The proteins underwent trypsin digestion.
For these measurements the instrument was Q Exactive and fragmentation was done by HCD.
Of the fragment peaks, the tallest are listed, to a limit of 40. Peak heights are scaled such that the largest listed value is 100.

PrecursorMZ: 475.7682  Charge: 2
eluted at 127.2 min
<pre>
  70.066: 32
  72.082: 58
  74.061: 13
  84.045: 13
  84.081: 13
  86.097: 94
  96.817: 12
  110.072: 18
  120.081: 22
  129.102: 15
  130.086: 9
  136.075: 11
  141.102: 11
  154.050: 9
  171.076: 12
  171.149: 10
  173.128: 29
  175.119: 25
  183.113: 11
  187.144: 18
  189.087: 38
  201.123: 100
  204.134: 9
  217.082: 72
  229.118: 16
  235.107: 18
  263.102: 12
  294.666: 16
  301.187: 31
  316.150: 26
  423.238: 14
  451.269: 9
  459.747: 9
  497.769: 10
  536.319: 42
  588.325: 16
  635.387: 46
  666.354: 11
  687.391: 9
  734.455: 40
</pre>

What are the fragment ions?
  175.119 y1 +R
  423.238 y3 +TF
  536.319 y4 +L
  635.387 y5 +V
  734.455 y6 +V
  217.082 b2 +SE
  316.150 b3 +V
  189.087 a2
  201.123 internal-EV-CO
  229.118 internal-EV
  72.082 immonium V
  74.061 immonium T
  84.045 immonium E-H2O
  86.097 immonium L/I
  120.081 immonium F

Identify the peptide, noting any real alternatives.
SEVVLTFR, very strong, 99%

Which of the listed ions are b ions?
b2 and b3.

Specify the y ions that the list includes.
y1, y3, y4, y5 and y6.